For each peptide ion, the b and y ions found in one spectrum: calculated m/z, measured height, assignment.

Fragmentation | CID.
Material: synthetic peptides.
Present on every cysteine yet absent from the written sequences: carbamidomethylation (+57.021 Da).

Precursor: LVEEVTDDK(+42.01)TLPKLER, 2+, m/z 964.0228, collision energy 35
304.1616|3% "y2"
342.2024|2% "b3"
417.2456|6% "y3"
471.2449|9% "b4"
513.8190|3% "y8(2+)"
545.3406|3% "y4"
570.3134|7% "b5"
571.3324|5% "y9(2+)"
628.8459|2% "y10(2+)"
642.3933|100% "y5"
643.3297|32% "b11(2+)"
671.3610|5% "b6"
679.3698|4% "y11(2+)"
691.8561|1% "b12(2+)"
728.9039|11% "y12(2+)"
755.4774|21% "y6"
755.9036|11% "b13(2+)"
786.3880|8% "b7"
793.4252|13% "y13(2+)"
856.5251|21% "y7"
857.9465|16% "y14(2+)"
901.4149|11% "b8"
907.4807|4% "y15(2+)"
1026.6306|33% "y8"
1071.5205|2% "b9"
1141.6576|34% "y9"
1172.5681|5% "b10"
1256.6844|17% "y10"
1285.6522|5% "b11"
1357.7322|36% "y11"
1456.8005|7% "y12"
1585.8431|2% "y13"
1623.8840|2% "b14"
1714.8857|2% "y14"
1752.9265|4% "b15"

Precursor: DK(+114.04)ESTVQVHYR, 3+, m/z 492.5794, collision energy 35
175.1190|2% "y1"
238.1242|6% "y3(2+)"
287.6584|5% "y4(2+)"
338.1823|14% "y2"
351.6877|6% "y5(2+)"
358.1721|14% "b2"
401.2219|10% "y6(2+)"
451.7458|11% "y7(2+)"
475.2412|32% "y3"
487.2147|2% "b3"
495.2618|2% "y8(2+)"
559.7831|100% "y9(2+)"
569.7780|5% "b9(2+)"
574.3096|27% "y4"
675.2944|6% "b5"
680.8521|3% "y10(2+)"
702.3682|25% "y5"
774.3628|5% "b6"
801.4366|3% "y6"
902.4843|3% "y7"

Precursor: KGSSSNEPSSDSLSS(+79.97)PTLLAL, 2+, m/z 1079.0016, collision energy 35
429.3072|6% "y4"
538.7281|1% "b11(2+)"
561.2627|4% "b6"
627.4076|15% "y6"
690.3053|55% "b7"
765.8014|8% "b15(2+)"
787.3581|3% "b8"
794.4059|5% "y7"
864.8516|8% "b17(2+)"
874.3901|11% "b9"
881.4380|10% "y8"
921.3937|42% "b18(2+)"
961.4221|7% "b10"
977.9357|63% "b19(2+)"
994.5220|6% "y9"
1013.4543|100% "b20(2+)"
1081.5541|1% "y10"
1163.4811|5% "b12"
1196.5811|1% "y11"
1276.5652|36% "b13"
1283.6130|3% "y12"
1363.5972|17% "b14"
1370.6450|2% "y13"
1467.6979|29% "y14"
1530.5956|7% "b15"
1596.7405|4% "y15"
1710.7833|2% "y16"
1728.6960|3% "b17"
1797.8154|5% "y17"
1841.7800|7% "b18"
1971.8794|1% "y19"

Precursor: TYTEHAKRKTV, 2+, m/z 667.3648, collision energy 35
265.1183|6% "b2"
347.2289|4% "y3"
351.7347|2% "y6(2+)"
366.1660|4% "b3"
420.2641|15% "y7(2+)"
484.7854|14% "y8(2+)"
494.2540|6% "b8(2+)"
495.2086|2% "b4"
503.3300|38% "y4"
535.3093|62% "y9(2+)"
558.3015|100% "b9(2+)"
608.8253|42% "b10(2+)"
616.8409|14% "y10(2+)"
631.4250|49% "y5"
632.2675|24% "b5"
702.4621|27% "y6"
703.3046|24% "b6"
831.3995|5% "b7"
839.5210|50% "y7"
968.5636|8% "y8"
987.5007|10% "b8"
1069.6113|15% "y9"
1216.6433|1% "b10"